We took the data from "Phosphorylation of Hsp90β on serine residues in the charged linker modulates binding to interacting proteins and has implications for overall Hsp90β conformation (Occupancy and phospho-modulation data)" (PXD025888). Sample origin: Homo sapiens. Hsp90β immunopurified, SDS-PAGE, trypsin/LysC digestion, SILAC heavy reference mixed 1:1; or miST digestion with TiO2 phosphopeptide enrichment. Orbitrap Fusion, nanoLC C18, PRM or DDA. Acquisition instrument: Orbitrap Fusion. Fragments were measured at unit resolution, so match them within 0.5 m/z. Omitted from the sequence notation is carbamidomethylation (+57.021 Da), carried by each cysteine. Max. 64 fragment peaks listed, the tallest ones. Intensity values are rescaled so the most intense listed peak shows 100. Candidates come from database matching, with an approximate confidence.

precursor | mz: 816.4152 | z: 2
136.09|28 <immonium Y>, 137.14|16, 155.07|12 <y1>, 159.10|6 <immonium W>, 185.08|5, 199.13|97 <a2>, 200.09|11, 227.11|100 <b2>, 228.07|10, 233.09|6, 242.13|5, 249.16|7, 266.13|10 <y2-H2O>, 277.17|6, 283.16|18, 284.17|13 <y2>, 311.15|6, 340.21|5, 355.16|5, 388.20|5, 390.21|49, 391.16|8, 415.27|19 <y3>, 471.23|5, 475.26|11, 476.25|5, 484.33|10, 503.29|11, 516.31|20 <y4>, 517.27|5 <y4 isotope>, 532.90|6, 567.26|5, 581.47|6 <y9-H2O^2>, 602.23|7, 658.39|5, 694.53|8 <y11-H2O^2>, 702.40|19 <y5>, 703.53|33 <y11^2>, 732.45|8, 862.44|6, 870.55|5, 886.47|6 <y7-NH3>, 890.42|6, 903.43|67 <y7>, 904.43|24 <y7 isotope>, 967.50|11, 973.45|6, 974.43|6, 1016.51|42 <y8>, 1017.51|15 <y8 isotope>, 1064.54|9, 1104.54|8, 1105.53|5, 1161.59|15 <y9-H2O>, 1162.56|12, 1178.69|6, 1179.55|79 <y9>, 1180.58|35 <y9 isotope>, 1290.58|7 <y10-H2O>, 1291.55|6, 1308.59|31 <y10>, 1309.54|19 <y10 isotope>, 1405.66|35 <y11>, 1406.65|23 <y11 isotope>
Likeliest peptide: ILPEYLSNWTMEK(+8)
Match probability: 0.99
Competing matches: nothing close
Mods: a heavy SILAC label on K13 | Formula: C69[13C]6H114N14[15N]2O22S | Calculated mass: 1630.8156 Da | Precursor mass error: +0.1 ppm | Explained intensity: 70% | Organism: Homo sapiens | Measured neutral mass: 1630.816 Da | Residues whose order the peaks leave open: S7-N8